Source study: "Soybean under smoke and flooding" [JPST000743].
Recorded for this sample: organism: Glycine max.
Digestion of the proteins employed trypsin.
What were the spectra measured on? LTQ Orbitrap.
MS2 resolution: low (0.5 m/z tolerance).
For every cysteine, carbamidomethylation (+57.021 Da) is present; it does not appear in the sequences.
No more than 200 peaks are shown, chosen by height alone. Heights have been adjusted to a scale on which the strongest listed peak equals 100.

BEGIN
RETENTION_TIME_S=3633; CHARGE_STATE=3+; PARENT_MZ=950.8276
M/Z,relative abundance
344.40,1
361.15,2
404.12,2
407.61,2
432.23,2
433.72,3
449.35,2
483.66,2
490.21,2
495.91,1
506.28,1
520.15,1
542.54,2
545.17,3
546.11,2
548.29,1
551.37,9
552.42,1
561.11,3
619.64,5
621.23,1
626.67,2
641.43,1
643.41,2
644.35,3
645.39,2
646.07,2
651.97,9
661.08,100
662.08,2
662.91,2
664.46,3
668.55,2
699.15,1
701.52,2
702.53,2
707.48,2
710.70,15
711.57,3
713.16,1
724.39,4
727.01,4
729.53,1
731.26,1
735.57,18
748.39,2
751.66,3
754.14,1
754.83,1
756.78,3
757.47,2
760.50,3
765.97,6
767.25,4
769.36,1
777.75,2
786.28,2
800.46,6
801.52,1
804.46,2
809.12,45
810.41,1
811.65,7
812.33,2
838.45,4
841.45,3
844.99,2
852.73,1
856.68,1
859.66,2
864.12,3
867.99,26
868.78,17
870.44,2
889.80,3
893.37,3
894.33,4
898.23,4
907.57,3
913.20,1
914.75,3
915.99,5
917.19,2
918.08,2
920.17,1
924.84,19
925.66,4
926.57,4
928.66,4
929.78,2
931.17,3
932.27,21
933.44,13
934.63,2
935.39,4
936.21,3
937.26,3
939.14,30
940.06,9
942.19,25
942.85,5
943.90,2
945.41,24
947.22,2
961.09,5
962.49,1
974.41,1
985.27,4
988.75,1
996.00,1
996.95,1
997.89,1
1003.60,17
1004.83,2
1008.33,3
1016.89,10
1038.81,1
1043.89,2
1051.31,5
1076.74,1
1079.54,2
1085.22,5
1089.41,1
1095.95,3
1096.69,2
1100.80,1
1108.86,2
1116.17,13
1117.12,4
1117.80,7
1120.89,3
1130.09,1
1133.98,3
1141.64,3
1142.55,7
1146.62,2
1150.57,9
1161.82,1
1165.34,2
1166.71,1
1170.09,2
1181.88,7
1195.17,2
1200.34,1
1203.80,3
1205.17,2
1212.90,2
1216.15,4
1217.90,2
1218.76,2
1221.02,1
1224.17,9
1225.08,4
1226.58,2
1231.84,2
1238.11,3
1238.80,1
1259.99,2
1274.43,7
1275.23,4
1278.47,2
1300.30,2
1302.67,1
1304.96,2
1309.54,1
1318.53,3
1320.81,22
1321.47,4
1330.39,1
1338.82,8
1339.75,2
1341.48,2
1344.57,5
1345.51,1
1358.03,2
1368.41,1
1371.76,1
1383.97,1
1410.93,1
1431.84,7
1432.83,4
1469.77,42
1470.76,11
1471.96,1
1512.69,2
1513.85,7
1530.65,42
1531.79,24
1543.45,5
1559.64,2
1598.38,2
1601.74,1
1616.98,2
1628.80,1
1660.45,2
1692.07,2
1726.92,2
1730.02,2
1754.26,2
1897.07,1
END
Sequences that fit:
#1 FQTLEEAIALNNSVPQGLSSSIFTQR | 99%
Modified residues: none; Molecular formula: C125H200N34O42; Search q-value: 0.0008
Annotation: {"404.12": "y3", "551.37": "y4", "552.42": "y4 isotope", "661.08": "y12++", "664.46": "y5", "710.70": "y13++", "765.97": "b14++", "838.45": "y7", "867.99": "y16++", "924.84": "y17++", "932.27": "b8", "933.44": "b8 isotope", "1003.60": "b9", "1016.89": "y19++", "1150.57": "b22++", "1224.17": "b23++", "1320.81": "y12", "1338.82": "b25++", "1344.57": "b12", "1345.51": "b12 isotope", "1431.84": "b13", "1432.83": "b13 isotope", "1530.65": "b14", "1531.79": "b14 isotope"}